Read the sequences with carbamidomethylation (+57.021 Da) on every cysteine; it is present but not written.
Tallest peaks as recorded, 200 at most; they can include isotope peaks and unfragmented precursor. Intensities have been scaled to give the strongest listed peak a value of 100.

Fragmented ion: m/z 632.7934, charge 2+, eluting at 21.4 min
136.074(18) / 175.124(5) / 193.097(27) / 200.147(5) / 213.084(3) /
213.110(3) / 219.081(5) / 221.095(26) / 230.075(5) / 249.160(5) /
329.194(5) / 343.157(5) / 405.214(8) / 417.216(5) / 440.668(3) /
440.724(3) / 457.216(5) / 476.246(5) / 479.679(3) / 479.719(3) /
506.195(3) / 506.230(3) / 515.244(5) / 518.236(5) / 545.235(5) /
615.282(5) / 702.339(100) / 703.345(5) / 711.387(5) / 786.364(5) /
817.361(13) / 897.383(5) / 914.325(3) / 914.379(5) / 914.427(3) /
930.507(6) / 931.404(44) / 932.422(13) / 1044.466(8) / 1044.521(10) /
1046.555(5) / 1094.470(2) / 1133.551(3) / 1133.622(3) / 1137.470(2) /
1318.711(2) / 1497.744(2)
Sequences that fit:
#1 GYLNDPEATER - confident, 99%
PTMs: none | Chemical formula: C53H81N15O21 | Calculated mass: 1263.5731 Da | Matched intensity: 64% | Bonds covered: 6 of 10 | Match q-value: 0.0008 | Source protein: 4-coumarate--CoA ligase (LOC101509548, A0A1S2YNP8) | Protein's organism: Cicer arietinum
Peak annotations: 405.214 = y3, 476.246 = y4, 702.339 = y6, 817.361 = y7, 931.404 = y8, 221.095 = b2, 343.157 = y6-17^2, 914.379 = y8-17, 545.235 = b5-18, 193.097 = a2, 230.075 = int ND, 136.074 = immonium Y, 703.345 = y6 isotope

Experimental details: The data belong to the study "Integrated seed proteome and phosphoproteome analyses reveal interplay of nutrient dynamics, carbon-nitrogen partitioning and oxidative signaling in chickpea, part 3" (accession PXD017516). The sample originates from Cicer arietinum. Phosphoproteome study of chickpea seeds across three sequential developmental phases (nutrient synthesis, accumulation and utilization), spanning the photoheterotrophic developing seed to mature and germinating seeds. TiO2-enriched phosphopeptides from each phase were analysed in triplicate. Cleavage enzyme: trypsin. MS used: TripleTOF 6600.